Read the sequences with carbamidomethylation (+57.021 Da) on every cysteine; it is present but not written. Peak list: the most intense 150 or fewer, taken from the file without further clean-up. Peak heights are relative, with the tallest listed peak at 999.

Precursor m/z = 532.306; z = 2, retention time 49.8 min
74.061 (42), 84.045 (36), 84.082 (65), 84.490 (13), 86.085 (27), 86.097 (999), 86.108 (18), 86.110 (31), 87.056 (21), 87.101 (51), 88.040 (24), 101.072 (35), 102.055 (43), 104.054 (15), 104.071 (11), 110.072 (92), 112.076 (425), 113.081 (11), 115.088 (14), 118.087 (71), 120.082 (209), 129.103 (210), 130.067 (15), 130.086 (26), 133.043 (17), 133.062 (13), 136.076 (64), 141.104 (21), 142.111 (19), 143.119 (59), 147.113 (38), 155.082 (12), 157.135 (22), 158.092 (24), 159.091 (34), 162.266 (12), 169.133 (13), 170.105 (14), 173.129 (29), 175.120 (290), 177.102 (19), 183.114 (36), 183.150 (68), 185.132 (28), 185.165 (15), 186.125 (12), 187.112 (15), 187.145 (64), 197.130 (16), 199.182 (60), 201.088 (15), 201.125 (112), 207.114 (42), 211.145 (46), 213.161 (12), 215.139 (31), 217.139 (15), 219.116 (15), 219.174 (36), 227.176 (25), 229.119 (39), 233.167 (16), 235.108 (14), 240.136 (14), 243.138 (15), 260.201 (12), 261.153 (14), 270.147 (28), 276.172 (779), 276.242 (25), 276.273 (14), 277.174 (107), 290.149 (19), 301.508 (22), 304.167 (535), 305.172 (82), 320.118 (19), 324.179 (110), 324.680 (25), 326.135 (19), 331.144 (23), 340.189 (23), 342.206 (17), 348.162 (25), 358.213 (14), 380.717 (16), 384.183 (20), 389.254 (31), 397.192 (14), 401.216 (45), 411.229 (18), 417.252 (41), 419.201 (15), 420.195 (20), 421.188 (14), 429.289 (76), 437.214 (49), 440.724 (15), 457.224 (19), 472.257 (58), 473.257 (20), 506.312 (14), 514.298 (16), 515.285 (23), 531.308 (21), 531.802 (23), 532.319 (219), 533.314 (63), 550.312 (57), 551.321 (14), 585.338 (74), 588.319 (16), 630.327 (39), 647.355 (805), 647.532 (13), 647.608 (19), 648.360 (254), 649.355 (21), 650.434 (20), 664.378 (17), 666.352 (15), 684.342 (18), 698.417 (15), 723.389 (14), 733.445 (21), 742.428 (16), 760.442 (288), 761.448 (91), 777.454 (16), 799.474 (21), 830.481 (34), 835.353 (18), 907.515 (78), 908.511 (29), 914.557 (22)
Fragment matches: L/I immonium at 86.097, D immonium at 88.040, F immonium at 120.082, a1 at 129.103, y1-NH3 at 158.092, y1 at 175.120, int(LP-CO) at 183.150, int(LP) at 211.145, a2 at 276.172, a2 13C at 277.174, y2 at 290.149, b2 at 304.167, b2 13C at 305.172, y5 2+ at 324.179, y5 2+ 13C at 324.680, int(FLP) at 358.213, y6 2+ at 380.717, a3 at 389.254, b3 at 417.252, y3-H2O at 419.201, y3-NH3 at 420.195, y3 at 437.214, b4 at 514.298, y4 at 550.312, y5-NH3 at 630.327, y5 at 647.355, y5 13C at 648.360, y6-H2O at 742.428, y6 at 760.442, y6 13C at 761.448, y7 at 907.515, y7 13C at 908.511
Ranking: {"K[+27.9949]FLPLFDR": "90%"}
PTMs: formylation on K1
Calculated mass: 1062.5862 Da
Bond coverage: 7 of 7
From protein: 10 kDa heat shock protein, mitochondrial (HSPE1, P61604)
Protein positions: 8-15
Species: Homo sapiens
Measured neutral mass: 1062.597 Da
Stretches of unproven order: none

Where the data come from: Sample organism: Homo sapiens. Recorded for this sample: material: kidney biopsy, formalin-fixed paraffin-embedded; clinical group: focal segmental glomerulosclerosis (children). Cleavage enzyme: trypsin. Fragmentation: HCD; instrument: Q Exactive HF.